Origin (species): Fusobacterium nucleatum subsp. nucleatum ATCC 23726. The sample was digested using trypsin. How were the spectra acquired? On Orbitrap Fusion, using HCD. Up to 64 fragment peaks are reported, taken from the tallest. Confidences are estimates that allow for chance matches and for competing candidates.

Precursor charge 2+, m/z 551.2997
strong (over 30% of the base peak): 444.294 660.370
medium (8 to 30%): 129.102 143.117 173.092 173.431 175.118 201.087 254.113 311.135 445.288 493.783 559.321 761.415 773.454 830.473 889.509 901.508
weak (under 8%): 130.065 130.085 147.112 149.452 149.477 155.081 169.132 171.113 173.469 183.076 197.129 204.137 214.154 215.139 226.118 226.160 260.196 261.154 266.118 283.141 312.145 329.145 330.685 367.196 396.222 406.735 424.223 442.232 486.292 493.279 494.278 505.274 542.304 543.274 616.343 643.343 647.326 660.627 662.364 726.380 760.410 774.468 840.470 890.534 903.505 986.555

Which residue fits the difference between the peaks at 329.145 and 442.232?
gap=113.087; residue=leucine or isoleucine (L/I); residue mass=113.084

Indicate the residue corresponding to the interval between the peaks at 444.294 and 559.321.
A gap of 115.027 fits aspartate (D), residue mass 115.027.

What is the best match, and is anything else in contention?
* EAAGITDGLVR | 0.99

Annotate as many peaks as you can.
143.117 = int. GI-CO, 171.113 = int. GI, 173.092 = a2, 175.118 = y1, 183.076 = b2-H2O, 197.129 = int. IT-H2O, 201.087 = b2, 215.139 = int. IT, 254.113 = b3-H2O, 311.135 = b4-H2O, 329.145 = b4, 330.685 = y6++, 406.735 = y8-H2O++, 424.223 = b5-H2O, 442.232 = b5, 444.294 = y4, 542.304 = parent-H2O++, 543.274 = b6, 559.321 = y5, 643.343 = y6-NH3, 660.370 = y6, 773.454 = y7, 830.473 = y8, 901.508 = y9

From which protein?
L-methionine gamma-lyase (megL, D5RDA5), residues 363 to 373.